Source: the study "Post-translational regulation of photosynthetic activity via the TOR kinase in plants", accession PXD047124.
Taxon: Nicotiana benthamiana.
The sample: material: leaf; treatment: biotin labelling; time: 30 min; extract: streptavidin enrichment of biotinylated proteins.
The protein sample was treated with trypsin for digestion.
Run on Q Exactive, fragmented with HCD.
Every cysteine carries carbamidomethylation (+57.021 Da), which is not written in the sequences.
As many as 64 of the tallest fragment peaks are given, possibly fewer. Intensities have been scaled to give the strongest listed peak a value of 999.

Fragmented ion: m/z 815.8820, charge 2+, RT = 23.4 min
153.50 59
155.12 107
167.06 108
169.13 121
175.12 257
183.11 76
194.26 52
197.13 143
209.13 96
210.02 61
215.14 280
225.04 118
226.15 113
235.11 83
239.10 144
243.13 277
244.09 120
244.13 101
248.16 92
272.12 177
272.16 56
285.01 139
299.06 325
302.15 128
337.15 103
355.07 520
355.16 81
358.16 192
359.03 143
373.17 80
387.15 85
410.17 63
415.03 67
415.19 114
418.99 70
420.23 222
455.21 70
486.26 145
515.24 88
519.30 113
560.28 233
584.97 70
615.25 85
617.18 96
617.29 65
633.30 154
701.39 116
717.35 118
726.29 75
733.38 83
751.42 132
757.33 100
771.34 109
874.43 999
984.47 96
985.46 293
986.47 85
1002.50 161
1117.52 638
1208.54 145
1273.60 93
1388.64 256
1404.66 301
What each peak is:
215.14  a2
243.13  b2
272.12  int DGV
337.15  int QPE-H2O
355.16  int QPE
358.16  b3
387.15  int DGVD
415.19  b4
420.23  y3
455.21  int PEEV
519.30  y4
757.33  b7
874.43  y7
984.47  y8-H2O
985.46  y8-NH3
1002.50  y8
1117.52  y9
1273.60  y11
1388.64  y12
Proposed peptide: IEDGVDQPEEVCIK 99%
PTMs: only the fixed ones | Elemental formula: C68H111N17O27S | Calculated monoisotopic mass: 1629.7556 Da | Error: -3.8 ppm | Bond coverage: 8 of 13 | Protein match: NAD(P)H-quinone oxidoreductase subunit J, chloroplastic (ndhJ, Q3C1J9) | Residues: 74-87 | Measured neutral mass: 1629.749 Da | Order not fixed by the main ion series: I1-E2, P8-E10, C12-K14